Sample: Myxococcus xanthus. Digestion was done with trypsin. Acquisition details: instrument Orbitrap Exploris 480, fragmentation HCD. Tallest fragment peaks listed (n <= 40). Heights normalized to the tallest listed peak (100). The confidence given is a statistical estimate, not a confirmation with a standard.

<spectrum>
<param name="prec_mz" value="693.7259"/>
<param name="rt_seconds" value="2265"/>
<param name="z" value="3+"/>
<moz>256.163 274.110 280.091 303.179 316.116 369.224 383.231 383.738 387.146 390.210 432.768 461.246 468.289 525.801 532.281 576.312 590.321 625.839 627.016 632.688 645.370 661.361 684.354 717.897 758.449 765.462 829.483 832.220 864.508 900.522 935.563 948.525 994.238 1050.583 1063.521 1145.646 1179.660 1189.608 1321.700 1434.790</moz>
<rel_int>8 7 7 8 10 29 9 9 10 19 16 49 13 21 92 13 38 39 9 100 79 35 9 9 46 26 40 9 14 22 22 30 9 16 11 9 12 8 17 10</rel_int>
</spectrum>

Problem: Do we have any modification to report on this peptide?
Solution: No modifications to list.

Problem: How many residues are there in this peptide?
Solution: Residues: 20.

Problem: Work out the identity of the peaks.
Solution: {"303.179": "y2", "390.210": "y3", "461.246": "y4", "532.281": "y5", "645.370": "y6", "758.449": "y7", "829.483": "y8", "900.522": "y9", "765.462": "b7", "383.231": "b7++", "432.768": "b8++", "935.563": "b9", "468.289": "b9++", "1050.583": "b10", "525.801": "b10++", "1179.660": "b11", "590.321": "b11++", "625.839": "b12++", "1321.700": "b13", "661.361": "b13++", "1434.790": "b14", "717.897": "b14++", "256.163": "internal AAL"}

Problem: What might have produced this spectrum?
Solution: IRPLAVDVADEAALIAASQR
How sure: 0.99
Next best: n/a

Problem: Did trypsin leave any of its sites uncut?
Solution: Missed sites: 0.

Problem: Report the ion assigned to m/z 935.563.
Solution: m/z: 935.563 | Ion: b9 | Description: the first 9 residues (IRPLAVDVA), charge 1+